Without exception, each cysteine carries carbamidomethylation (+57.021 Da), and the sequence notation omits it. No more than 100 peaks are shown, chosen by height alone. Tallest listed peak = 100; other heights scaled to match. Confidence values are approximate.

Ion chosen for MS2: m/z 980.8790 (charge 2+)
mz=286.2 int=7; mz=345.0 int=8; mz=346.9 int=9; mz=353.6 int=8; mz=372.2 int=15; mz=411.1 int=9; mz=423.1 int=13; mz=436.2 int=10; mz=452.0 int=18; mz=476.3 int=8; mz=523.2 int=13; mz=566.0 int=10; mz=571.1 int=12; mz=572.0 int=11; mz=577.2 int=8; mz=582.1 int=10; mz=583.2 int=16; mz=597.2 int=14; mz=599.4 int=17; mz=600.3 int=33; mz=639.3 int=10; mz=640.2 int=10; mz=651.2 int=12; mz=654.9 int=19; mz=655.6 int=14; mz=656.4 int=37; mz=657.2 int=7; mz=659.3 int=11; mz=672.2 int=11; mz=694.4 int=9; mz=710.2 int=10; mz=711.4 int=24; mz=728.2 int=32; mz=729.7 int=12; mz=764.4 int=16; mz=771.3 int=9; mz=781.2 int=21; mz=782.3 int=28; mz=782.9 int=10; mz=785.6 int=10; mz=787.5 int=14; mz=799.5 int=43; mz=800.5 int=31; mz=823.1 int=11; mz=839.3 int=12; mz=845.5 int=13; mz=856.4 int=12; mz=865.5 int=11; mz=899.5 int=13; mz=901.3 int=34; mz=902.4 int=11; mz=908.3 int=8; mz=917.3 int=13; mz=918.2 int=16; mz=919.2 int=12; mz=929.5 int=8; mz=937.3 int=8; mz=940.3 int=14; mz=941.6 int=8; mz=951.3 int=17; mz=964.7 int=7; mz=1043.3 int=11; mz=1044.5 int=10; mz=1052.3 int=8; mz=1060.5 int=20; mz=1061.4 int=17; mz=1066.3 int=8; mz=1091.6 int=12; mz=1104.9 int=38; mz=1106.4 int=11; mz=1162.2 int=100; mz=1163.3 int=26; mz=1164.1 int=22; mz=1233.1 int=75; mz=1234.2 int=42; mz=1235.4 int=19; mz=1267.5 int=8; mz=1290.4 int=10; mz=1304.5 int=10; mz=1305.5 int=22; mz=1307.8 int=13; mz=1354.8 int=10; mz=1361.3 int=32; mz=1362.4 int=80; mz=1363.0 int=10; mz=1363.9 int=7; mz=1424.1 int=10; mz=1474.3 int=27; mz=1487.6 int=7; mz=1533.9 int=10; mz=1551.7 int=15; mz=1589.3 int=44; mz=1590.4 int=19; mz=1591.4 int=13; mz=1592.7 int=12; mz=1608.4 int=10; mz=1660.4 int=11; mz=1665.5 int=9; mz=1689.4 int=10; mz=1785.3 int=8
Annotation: {"372.2": "b4", "411.1": "y4", "582.1": "b6-H2O", "583.2": "b6-NH3", "600.3": "b6", "639.3": "b7-H2O", "656.4": "y7", "710.2": "b8-H2O", "728.2": "b8", "771.3": "a9", "781.2": "b9-H2O", "782.3": "b9-NH3", "799.5": "b9", "839.3": "b10-NH3", "856.4": "b10", "901.3": "y10", "902.4": "y10 M+1", "1043.3": "b12-NH3", "1060.5": "b12", "1061.4": "b12 M+1", "1104.9": "y12", "1162.2": "y13", "1163.3": "y13 M+1", "1233.1": "y14", "1234.2": "y14 M+1", "1304.5": "y15", "1305.5": "b15", "1361.3": "y16", "1362.4": "b16", "1474.3": "y17", "1589.3": "y18", "1660.4": "y19"}
Putative IDs: {"NDAADLGAAGGM(+15.99)GGMGGMGGM(+15.99)M": "medium, 65%", "NDAADLGAAGGM(+15.99)GGMGGMGGMM(+15.99)": "very low, 15%", "NDAADLGAAGGM(+15.99)GGMGGM(+15.99)GGMM": "very low, 15%"}
These differ only in where the modification sits.
Source protein: Chaperonin GroEL (groEL, P0A6F7)
Protein positions: 527-548
Species: Escherichia coli

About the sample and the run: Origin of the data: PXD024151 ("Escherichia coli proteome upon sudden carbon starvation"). Sample organism: Escherichia coli. Recorded for this sample: material: cells. Peptides were produced with trypsin as the protease. MS2 spectra: CID, acquired on LTQ Orbitrap Elite. The fragment scans are low resolution (about ±0.5 m/z).